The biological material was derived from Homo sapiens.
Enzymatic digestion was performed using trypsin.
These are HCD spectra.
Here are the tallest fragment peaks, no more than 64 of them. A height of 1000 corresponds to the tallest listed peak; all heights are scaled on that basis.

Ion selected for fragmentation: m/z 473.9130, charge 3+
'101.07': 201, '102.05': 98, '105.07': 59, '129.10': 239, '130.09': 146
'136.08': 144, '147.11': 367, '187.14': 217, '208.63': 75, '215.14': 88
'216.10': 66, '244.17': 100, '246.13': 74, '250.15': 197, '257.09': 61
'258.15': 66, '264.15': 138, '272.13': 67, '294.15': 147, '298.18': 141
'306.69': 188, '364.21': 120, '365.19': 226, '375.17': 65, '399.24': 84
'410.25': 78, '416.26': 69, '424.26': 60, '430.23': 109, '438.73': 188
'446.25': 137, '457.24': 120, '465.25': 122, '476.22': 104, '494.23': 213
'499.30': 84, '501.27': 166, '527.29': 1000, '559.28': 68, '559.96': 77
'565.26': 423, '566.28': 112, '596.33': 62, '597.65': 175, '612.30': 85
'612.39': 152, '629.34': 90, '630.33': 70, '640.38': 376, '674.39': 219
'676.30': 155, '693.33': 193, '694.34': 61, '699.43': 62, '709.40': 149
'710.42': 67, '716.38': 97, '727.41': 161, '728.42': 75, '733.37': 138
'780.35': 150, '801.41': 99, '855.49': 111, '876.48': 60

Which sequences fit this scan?
LREQLSQAEAM[Oxidation]K
Match confidence: 99%
Other candidates: none

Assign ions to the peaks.
y1+ = 147.11, y2+ = 294.15, y3+ = 365.19, y4+ = 494.23, y5+ = 565.26, y6+ = 693.33, y7+ = 780.35, b3+ = 399.24, b4+ = 527.29, b4++ = 264.15, b5+ = 640.38, b6+ = 727.41, b6++ = 364.21, y1-H2O+ = 129.10, y1-NH3+ = 130.09, y4-CH4SO+ = 430.23, y5-CH4SO+ = 501.27, y6-NH3+ = 676.30, b6-H2O+ = 709.40, internal SQ = 216.10, internal QLSQ = 457.24, imm(Q) = 101.07, imm(E) = 102.05

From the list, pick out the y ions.
y1, y2, y3, y4, y5, y6 and y7.

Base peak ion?
It is b4+ at m/z 527.29: the first 4 residues (LREQ), charge 1+.